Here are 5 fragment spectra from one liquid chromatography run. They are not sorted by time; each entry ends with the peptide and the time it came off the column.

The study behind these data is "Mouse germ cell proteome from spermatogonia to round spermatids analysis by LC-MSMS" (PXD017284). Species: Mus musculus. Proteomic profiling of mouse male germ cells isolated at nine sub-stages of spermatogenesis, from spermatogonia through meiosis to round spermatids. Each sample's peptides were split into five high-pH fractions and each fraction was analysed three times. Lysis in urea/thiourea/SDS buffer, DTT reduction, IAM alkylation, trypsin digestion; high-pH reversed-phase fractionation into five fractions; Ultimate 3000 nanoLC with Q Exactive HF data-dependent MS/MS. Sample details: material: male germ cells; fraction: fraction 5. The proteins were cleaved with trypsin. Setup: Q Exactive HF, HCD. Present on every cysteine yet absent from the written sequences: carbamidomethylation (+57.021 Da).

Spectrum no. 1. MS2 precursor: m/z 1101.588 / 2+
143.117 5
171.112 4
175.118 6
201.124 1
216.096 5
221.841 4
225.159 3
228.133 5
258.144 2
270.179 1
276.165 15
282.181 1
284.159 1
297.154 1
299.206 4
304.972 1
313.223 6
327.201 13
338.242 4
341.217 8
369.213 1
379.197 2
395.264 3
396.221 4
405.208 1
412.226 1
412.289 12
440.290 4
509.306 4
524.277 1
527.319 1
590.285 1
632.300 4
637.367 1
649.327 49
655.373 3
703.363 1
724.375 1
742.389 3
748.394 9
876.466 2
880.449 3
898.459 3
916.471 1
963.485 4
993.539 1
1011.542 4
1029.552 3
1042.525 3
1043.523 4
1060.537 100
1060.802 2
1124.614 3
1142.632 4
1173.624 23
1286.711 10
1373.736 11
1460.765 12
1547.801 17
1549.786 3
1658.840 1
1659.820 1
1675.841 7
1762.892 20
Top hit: VGLGISQSSSLLPSQVPFETR - secure, 99%
Peak labels:
int. GL-CO: 143.12
int. GL: 171.11
y1+: 175.12
int. IS: 201.12
int. SQ: 216.10
int. QV: 228.13
int. GIS: 258.14
b3+: 270.18
y2+: 276.17
a4+: 299.21
b4+: 327.20
int. GLGI: 341.22
y3+: 405.21
a5+: 412.29
b5+: 440.29
b6-H2O+: 509.31
b6+: 527.32
y5-NH3+: 632.30
b7-H2O+: 637.37
y5+: 649.33
b7+: 655.37
y6+: 748.39
b10-H2O+: 898.46
b10+: 916.47
y8+: 963.49
b11-H2O+: 1011.54
b11+: 1029.55
y9-H2O+: 1042.53
y9-NH3+: 1043.52
y9+: 1060.54
b12-H2O+: 1124.61
b12+: 1142.63
y10+: 1173.62
y11+: 1286.71
y12+: 1373.74
y13+: 1460.77
y14+: 1547.80
y15-NH3+: 1658.84
y15+: 1675.84
y16+: 1762.89
Recorded at 77.7 min

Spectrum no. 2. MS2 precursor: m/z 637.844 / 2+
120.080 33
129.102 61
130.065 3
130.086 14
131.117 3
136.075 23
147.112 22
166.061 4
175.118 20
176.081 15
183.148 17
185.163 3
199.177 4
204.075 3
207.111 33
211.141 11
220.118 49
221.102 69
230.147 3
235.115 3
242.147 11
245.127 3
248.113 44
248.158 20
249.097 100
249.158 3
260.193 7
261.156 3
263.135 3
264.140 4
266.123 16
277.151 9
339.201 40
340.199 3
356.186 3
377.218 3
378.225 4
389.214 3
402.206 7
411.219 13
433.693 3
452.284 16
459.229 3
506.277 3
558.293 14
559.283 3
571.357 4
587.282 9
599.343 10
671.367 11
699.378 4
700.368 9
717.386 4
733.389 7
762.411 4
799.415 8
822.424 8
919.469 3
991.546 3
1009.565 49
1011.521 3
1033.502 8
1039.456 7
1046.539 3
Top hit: QHPIQIFYTK - secure, 99%
Peak labels:
imm F: 120.08
y1-H2O+: 129.10
y1-NH3+: 130.09
imm Y: 136.08
y1+: 147.11
int. PI-CO: 183.15
int. PI: 211.14
y2-H2O+: 230.15
int. HP: 235.12
int. IQ: 242.15
b2-H2O+: 248.11
y2+: 248.16
b2-NH3+: 249.10
int. IF: 261.16
b2+: 266.12
int. PIQ: 339.20
int. QIF: 389.21
y3+: 411.22
int. PIQI: 452.28
b4-NH3+: 459.23
y4+: 558.29
b5-NH3+: 587.28
y5+: 671.37
b6-NH3+: 700.37
int. PIQIFY: 762.41
y8-H2O+: 991.55
y8+: 1009.57
Recorded at 44.4 min

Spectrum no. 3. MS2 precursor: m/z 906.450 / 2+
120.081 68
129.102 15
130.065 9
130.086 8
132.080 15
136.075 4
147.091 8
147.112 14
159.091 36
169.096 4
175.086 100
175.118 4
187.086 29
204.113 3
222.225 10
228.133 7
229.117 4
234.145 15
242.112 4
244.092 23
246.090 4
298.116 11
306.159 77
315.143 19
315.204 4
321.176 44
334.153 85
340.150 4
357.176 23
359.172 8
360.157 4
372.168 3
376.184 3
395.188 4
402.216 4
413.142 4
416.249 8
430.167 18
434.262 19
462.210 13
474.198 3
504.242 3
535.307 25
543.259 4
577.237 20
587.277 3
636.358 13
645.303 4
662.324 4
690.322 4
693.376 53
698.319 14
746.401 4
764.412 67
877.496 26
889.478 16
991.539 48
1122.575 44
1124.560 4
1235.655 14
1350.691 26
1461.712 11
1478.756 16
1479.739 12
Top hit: FWQDLMNIAGTTLSSK - secure, 99%
Peak labels:
imm F: 120.08
y1-H2O+: 129.10
y1-NH3+: 130.09
y1+: 147.11
imm W: 159.09
int. NI: 228.13
int. DL: 229.12
y2+: 234.15
int. QD: 244.09
int. MN: 246.09
a2+: 306.16
int. WQ: 315.14
y3+: 321.18
b2+: 334.15
int. QDL: 357.18
int. LMN: 359.17
int. DLM: 360.16
y4-H2O+: 416.25
y4+: 434.26
b3+: 462.21
int. DLMN: 474.20
y5+: 535.31
b4+: 577.24
y6+: 636.36
a5+: 662.32
b5+: 690.32
y7+: 693.38
y8-H2O+: 746.40
y8+: 764.41
y9+: 877.50
y10+: 991.54
y11+: 1122.58
y12+: 1235.66
y13+: 1350.69
y14-NH3+: 1461.71
y14+: 1478.76
Recorded at 82.5 min

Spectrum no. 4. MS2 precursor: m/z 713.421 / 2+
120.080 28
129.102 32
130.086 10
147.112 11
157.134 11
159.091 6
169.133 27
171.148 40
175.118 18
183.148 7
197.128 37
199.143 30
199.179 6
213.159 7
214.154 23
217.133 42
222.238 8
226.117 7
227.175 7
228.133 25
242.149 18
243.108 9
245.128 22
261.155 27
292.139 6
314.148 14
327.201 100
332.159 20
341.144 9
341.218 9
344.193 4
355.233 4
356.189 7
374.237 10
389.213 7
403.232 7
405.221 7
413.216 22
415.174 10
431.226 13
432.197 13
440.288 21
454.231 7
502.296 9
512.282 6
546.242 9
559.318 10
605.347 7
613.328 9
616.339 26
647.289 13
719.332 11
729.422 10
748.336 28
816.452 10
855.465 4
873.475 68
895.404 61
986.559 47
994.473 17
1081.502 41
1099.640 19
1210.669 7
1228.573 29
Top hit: VVQILGSLGGQINK - secure, 99%
Peak labels:
y1-H2O+: 129.10
y1-NH3+: 130.09
y1+: 147.11
a2+: 171.15
b2+: 199.14
int. LGG: 228.13
int. GGQ: 243.11
y2+: 261.16
b3+: 327.20
int. VQI: 341.22
int. QIL: 355.23
int. QIN: 356.19
y3+: 374.24
b4+: 440.29
y4+: 502.30
y5+: 559.32
y12-H2O++: 605.35
y6+: 616.34
y7+: 729.42
y8+: 816.45
y9-H2O+: 855.47
y9+: 873.48
y10+: 986.56
y11+: 1099.64
y12-NH3+: 1210.67
Recorded at 65.5 min

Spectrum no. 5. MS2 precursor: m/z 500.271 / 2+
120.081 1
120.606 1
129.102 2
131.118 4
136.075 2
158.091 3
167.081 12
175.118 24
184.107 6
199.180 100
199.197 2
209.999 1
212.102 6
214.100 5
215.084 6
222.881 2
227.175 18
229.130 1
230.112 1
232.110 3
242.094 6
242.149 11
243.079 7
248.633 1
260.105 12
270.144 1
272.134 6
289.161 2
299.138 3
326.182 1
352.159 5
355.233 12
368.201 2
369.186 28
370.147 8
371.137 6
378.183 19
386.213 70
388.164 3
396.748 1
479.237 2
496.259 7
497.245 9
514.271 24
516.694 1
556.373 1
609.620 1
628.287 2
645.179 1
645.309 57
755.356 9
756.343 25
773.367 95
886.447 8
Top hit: LIQMQPNR - secure, 99%
Peak labels:
y1-NH3+: 158.09
y1+: 175.12
int. PN-CO: 184.11
a2+: 199.18
int. PN: 212.10
b2+: 227.18
int. QM-CO: 232.11
int. IQ: 242.15
int. QM: 260.11
y2-NH3+: 272.13
y2+: 289.16
b3+: 355.23
y3-H2O+: 368.20
y3-NH3+: 369.19
y3+: 386.21
int. QMQ: 388.16
y4-H2O+: 496.26
y4-NH3+: 497.25
y4+: 514.27
y5-NH3+: 628.29
y5+: 645.31
y6-NH3+: 756.34
y6+: 773.37
y7+: 886.45
Recorded at 28.5 min